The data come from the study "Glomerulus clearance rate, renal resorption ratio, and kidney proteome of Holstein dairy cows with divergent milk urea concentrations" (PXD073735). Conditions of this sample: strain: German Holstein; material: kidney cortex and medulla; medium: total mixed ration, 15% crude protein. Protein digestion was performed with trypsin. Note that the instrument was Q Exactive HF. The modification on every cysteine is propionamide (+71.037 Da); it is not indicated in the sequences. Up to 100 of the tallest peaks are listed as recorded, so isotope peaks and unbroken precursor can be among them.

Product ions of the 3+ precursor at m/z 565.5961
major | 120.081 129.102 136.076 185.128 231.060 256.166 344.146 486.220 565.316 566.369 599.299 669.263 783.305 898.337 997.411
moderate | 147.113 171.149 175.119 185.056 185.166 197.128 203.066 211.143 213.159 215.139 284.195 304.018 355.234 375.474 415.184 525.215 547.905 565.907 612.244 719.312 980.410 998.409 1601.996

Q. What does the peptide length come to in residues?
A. Length: 16 residues.

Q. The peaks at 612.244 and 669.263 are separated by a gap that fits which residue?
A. A difference of 57.019 is observed; it matches glycine (G), residue mass 57.021.

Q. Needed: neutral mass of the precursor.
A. 1693.766 Da. Working: subtract the proton mass 1.00728 from the m/z, then multiply by 3.

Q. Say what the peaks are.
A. y1 (147.113) | y4 (525.215) | y5 (612.244) | y6 (669.263) | y7 (783.305) | y8 (898.337) | y9 (997.411) | b2 (231.060) | b3 (344.146) | b4 (415.184) | b5 (486.220) | b6 (599.299) | y1-18 (129.102) | y7-64 (719.312) | a2 (203.066) | IA internal (185.128) | LV-28 internal (185.166) | LV internal (213.159) | IAA internal (256.166) | ALV internal (284.195) | AALV internal (355.234) | y9 M+1 (998.409)

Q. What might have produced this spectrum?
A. {"DDIAALVVDNGSGM[Oxidation]CK": 0.99}

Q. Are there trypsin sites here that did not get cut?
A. There are none.

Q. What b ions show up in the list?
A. b2, b3, b4, b5 and b6.